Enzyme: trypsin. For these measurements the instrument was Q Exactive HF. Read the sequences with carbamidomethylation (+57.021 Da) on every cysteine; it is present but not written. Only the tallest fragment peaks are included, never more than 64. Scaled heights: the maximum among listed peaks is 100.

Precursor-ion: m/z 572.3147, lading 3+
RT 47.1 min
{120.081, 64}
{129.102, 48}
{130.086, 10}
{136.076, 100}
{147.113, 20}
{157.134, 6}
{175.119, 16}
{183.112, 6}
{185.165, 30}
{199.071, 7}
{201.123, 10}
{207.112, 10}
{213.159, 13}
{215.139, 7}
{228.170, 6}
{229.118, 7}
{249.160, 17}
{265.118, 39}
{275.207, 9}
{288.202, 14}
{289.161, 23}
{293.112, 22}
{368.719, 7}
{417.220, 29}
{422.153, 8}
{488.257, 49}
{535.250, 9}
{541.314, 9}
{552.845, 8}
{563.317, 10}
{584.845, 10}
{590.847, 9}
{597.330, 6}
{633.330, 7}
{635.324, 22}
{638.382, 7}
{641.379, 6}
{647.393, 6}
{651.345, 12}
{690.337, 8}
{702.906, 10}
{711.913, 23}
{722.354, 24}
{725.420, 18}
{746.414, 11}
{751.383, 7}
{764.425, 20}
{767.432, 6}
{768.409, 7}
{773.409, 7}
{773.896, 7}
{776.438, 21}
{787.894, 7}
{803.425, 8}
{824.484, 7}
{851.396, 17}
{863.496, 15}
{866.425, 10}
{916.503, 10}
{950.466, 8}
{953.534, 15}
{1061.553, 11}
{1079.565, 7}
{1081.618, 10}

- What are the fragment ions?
  136.076 imm. Y | 129.102 y1-H2O | 265.118 a2 | 711.913 y12^2 | 293.112 b2 | 776.438 y13^2 | 147.113 y1 | 725.420 y6 | 953.534 y8 | 702.906 y12-H2O^2 | 1081.618 y9 | 130.086 y1-NH3 | 541.314 y9^2 | 275.207 y2 | 590.847 y10^2 | 535.250 b4 | 422.153 b3 | 638.382 y5 | 824.484 y7 | 767.432 y13-H2O^2 | 647.393 y11^2

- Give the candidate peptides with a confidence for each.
  YEEIVKEVSSYLKK - 0.99
Likely co-fragmented peptide: VLVDHSIVESFAQGGR, charge 3, m/z 571.97; its peaks: 175.119 y1 | 213.159 b2 | 289.161 y3 | 417.220 y4 | 488.257 y5 | 635.324 y6 | 651.345 b6 | 722.354 y7 | 764.425 b7 | 851.396 y8 | 863.496 b8 | 950.466 y9 | 1079.565 b10